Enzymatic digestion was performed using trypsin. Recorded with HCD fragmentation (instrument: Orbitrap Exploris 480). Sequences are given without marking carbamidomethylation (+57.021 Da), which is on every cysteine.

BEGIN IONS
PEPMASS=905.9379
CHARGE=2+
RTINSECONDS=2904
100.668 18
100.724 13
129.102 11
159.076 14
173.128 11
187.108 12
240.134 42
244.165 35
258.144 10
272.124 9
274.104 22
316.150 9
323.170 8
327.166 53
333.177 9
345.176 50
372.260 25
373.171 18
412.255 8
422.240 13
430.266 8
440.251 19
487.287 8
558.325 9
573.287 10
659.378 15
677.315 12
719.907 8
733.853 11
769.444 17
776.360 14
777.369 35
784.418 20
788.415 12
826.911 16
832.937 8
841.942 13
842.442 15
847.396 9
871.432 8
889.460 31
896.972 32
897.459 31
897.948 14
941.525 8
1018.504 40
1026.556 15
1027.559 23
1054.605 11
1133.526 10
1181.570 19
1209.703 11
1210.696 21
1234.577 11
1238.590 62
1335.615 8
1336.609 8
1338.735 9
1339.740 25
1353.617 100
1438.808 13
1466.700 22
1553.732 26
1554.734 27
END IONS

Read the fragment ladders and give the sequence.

Charge 2+ and m/z 905.9379 put the neutral mass of the precursor at 1809.861 Da.

Starting from water plus a proton (19.018), the y series reads from the C-terminus:
y2 244.165: +225.147 = a gap that may be K + P (this step gives no order)
y3 372.260: +128.095 = K
y4 487.287: +115.027 = D
y5 558.325: +71.038 = A
y6 659.378: +101.053 = T
y7 788.415: +129.037 = E
y8 889.460: +101.045 = T
y9 1018.504: +129.044 = E
y10 1181.570: +163.066 = Y
y11 1238.590: +57.020 = G
y12 1353.617: +115.027 = D
y13 1466.700: +113.083 = L/I
y14 1553.732: +87.032 = S
Last y -> MH+ (whole peptide): 257.14 = a gap that may be E + K, or R + T (this step gives no order)

Beginning at a proton (1.007), read the b ions from the N-terminus:
b2 159.076: +158.069 = a gap that may be A + S, or G + T (this step gives no order)
b3 258.144: +99.068 = V
b4 345.176: +87.032 = S
b6 573.287: +228.111 = a gap that may be D + L/I, or E + V, or M + P (this step gives no order)

These singly charged ions give only part of the sequence: [gap 158.069]VSLDGYETETADK[gap 225.147]. Each L may be isoleucine.

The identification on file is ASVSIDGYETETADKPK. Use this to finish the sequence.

Gap 158.069 -> AS (158.069)
Gap 225.147 -> PK (225.148)
Calculated mass 1809.863 Da; observed 1809.861 Da.

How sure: near certain, 99%
Identified fragments:
244.165 y(2)
372.260 y(3)
487.287 y(4)
558.325 y(5)
659.378 y(6)
788.415 y(7)
889.460 y(8)
1018.504 y(9)
1181.570 y(10)
1238.590 y(11)
1353.617 y(12)
677.315 y(12)++
1466.700 y(13)
733.853 y(13)++
1553.732 y(14)
777.369 y(14)++
826.911 y(15)++
159.076 b(2)
258.144 b(3)
345.176 b(4)
573.287 b(6)
129.102 y(1)-H2O
1335.615 y(12)-H2O
240.134 b(3)-H2O
327.166 b(4)-H2O
440.251 b(5)-H2O
187.108 int. SV
316.150 int. SID
1336.609 y(12)-H2O isotope
1554.734 y(14) isotope
Likely interfering peptide: TGDVVEGVIRPPKEGEK (2+), giving b(3) 274.104, y(3) 333.177, b(4) 373.171, y(7) 784.418, b(10) 1026.556, y(12) 1338.735